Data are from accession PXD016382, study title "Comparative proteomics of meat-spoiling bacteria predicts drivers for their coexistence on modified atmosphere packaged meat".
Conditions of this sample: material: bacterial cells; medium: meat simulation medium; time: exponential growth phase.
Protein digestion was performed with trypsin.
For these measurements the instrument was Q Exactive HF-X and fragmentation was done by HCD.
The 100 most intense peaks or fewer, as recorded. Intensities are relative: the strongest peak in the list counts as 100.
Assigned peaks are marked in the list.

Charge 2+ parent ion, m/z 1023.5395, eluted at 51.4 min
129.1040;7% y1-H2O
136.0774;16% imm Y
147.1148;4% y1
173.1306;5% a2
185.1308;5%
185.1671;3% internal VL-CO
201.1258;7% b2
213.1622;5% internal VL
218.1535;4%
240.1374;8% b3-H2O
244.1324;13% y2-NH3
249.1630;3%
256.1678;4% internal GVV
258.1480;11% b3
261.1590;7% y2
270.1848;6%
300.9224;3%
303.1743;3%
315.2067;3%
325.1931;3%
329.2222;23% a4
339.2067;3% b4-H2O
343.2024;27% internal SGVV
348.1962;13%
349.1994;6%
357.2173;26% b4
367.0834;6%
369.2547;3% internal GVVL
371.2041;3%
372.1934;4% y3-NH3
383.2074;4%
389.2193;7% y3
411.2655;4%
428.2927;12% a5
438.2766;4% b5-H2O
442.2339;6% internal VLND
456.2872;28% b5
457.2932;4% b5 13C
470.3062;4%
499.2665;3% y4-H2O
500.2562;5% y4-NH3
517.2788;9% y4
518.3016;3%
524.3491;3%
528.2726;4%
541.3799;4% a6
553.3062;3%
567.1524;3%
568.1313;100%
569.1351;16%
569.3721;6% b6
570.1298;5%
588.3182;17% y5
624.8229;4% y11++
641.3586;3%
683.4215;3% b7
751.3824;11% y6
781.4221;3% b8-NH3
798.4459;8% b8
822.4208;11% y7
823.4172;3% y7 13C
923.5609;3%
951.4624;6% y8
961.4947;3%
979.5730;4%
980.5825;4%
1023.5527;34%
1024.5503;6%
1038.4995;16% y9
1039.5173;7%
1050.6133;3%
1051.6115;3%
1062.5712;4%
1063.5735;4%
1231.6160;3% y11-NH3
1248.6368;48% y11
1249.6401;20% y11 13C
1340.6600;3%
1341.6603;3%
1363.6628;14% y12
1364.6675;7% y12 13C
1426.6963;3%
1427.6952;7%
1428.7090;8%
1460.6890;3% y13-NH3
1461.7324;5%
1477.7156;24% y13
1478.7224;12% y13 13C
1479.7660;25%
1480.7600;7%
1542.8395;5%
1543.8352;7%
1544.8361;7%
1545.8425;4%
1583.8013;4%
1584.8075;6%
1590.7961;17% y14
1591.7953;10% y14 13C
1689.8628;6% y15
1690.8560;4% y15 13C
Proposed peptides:
1. ISGVVLNDPISEAYAQQNK - very high, 99%
Monoisotopic mass: 2045.0429 Da | Mass error: +10.5 ppm | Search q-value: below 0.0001